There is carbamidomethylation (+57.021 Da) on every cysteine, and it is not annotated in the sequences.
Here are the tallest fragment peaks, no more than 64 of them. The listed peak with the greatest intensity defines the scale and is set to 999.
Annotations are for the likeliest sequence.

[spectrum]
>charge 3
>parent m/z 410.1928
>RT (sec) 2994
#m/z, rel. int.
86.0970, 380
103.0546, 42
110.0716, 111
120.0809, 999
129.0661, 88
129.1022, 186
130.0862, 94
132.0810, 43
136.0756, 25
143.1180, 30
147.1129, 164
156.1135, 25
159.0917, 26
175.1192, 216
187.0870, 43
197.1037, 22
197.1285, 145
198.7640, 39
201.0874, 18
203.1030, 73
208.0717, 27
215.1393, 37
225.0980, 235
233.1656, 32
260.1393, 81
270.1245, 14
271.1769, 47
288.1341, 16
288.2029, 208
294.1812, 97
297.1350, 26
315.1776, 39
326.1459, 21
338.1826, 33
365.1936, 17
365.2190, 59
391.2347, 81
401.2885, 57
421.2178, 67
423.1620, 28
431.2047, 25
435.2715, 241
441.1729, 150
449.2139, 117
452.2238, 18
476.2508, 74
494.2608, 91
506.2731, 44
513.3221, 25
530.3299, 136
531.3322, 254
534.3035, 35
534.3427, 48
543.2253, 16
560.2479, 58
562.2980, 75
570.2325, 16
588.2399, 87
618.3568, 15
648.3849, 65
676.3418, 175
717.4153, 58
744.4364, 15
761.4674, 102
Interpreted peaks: y1 at 147.1129 | y2 at 294.1812 | y3 at 365.2190 | y4 at 494.2608 | b2 at 225.0980 | b3 at 326.1459 | b4 at 441.1729 | b5 at 588.2399 | y1-H2O at 129.1022 | y1-NH3 at 130.0862 | y4-H2O at 476.2508 | b4-H2O at 423.1620 | b5-H2O at 570.2325 | a2 at 197.1037 | a5 at 560.2479 | immonium H at 110.0716 | immonium F at 120.0809
Rank 1: SHTDFFEAFK
How sure: 99%
Modified residues: none; Chemical formula: C58H77N13O17; Calculated mass: 1227.5560 Da; Explained intensity: 42%; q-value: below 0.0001; Source protein: COP9 signalosome complex subunit 2 (G4V8G0); Protein's organism: Schistosoma mansoni; Neutral mass: 1227.557 Da
Looks chimeric with: ELSHLNVFLR [z=3] - y1 at 175.1192 | y2 at 288.2029 | y3 at 435.2715 | y4 at 534.3427 | y5 at 648.3849 | y6 at 761.4674

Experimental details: Sample source (organism): Schistosoma mansoni. Conditions of this sample: material: esophageal fragment; time: adult, 45 days after mouse infection. Protease: trypsin.